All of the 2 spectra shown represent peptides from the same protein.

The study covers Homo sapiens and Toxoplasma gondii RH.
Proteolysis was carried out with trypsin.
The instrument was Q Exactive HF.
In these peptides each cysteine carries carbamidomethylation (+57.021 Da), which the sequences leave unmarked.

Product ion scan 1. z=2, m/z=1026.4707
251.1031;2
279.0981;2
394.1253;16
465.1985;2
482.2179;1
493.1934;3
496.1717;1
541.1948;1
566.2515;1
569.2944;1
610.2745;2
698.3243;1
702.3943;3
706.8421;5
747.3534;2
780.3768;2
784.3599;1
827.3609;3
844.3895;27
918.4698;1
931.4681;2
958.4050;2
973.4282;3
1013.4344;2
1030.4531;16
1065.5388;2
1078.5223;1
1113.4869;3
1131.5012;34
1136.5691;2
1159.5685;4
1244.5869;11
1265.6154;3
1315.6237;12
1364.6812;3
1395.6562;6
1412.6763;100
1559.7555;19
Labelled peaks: 251.1031 is a2, 279.0981 is b2, 394.1253 is b3, 465.1985 is a4, 482.2179 is y3, 493.1934 is b4, 566.2515 is y9++, 569.2944 is int PAITGE, 610.2745 is y4, 698.3243 is y12-NH3++, 706.8421 is y12++, 780.3768 is y13++, 827.3609 is y6-NH3, 844.3895 is y6, 973.4282 is y7, 1013.4344 is y8-NH3, 1030.4531 is y8, 1113.4869 is y9-H2O, 1131.5012 is y9, 1244.5869 is y10, 1315.6237 is y11, 1395.6562 is y12-NH3, 1412.6763 is y12, 1559.7555 is y13
Assignment: DYDVFPAITGEPHQFCR
Posterior probability: 99%
Next best: none found

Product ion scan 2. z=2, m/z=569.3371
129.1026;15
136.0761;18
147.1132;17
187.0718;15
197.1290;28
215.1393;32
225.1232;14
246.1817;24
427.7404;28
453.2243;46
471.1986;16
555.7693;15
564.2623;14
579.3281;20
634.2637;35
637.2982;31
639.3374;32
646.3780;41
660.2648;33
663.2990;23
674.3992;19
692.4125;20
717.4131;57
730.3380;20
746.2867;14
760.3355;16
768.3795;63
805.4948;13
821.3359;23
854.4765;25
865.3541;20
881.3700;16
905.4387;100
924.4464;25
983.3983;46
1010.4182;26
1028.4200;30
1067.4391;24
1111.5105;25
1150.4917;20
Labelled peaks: 129.1026 is y1-H2O, 147.1132 is y1, 427.7404 is y8++, 579.3281 is b6, 646.3780 is y6, 674.3992 is b7-H2O, 692.4125 is b7, 717.4131 is y7, 805.4948 is b8, 854.4765 is y8
Assignment: LGLHASLLEGK
Posterior probability: 99%
Next best: none found

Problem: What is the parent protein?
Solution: SAG-related sequence protein SRS48Q (TGRH88_038580, A0A7J6JXL1, Toxoplasma gondii).

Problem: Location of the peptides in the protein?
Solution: DYDVFPAITGEPHQFCR (74-90), LGLHASLLEGK (253-263).

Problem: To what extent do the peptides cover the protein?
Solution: 8% (28 of 365 residues).